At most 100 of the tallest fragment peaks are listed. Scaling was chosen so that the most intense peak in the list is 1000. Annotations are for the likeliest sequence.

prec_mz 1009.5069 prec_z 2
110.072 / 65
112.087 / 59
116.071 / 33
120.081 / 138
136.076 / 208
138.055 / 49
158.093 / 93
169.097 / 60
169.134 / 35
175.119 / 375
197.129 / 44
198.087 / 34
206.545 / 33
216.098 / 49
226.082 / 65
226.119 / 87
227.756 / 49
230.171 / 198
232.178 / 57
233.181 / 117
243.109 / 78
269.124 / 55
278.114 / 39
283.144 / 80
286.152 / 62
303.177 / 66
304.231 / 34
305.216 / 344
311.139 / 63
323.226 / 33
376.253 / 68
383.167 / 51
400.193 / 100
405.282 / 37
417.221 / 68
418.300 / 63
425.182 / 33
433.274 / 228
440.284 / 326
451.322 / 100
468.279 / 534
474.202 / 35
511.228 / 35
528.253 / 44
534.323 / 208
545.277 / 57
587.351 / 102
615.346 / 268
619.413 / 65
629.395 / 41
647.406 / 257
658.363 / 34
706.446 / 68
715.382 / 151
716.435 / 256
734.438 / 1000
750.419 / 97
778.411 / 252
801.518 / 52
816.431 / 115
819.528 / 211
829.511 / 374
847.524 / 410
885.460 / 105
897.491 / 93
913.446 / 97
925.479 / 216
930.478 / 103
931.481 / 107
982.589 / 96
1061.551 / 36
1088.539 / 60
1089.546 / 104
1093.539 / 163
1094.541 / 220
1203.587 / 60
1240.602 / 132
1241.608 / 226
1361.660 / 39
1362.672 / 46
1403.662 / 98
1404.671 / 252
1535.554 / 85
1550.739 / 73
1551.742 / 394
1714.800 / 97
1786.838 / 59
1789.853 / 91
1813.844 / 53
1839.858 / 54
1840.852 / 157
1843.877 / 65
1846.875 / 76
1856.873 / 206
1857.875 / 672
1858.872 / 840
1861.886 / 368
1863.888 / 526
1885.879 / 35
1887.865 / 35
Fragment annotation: 175.119 y1, 303.177 y2, 417.221 y3, 545.277 y4, 658.363 y5, 715.382 y6, 816.431 y7, 930.478 y8, 1093.539 y9, 1240.602 y10, 1403.662 y11, 1550.739 y12, 468.279 b1, 615.346 b2, 778.411 b3, 925.479 b4, 1088.539 b5, 158.093 y1-NH3, 286.152 y2-NH3, 400.193 y3-NH3, 528.253 y4-NH3, 913.446 y8-NH3, 440.284 a1, 587.351 a2, 750.419 a3, 425.182 int(FYN), 474.202 int(YFY), 112.087 imm(R-NH3), 120.081 imm(F), 136.076 imm(Y), 305.216 intact tag, 931.481 y8+i, 1094.541 y9+i
Proposed peptides:
1. [TMTpro]-YFYFYNTGLQNQR: very high, 99%
Mods: a TMTpro tag on the N-terminus
Formula: C89[13C]7H133N21[15N]2O25
Intensity explained: 33%
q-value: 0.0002
From protein: Prolyl endopeptidase (PREP, P48147)
Residues: 86-98
Observed mass: 2016.999 Da

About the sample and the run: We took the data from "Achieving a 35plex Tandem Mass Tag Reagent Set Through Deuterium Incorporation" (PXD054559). Organism(s): Homo sapiens. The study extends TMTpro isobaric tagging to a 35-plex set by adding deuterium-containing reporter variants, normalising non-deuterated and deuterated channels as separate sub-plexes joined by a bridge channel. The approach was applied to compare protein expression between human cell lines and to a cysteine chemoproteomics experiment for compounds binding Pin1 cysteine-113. Experimental condition: material: cells. Digested with trypsin. Fragmentation by HCD.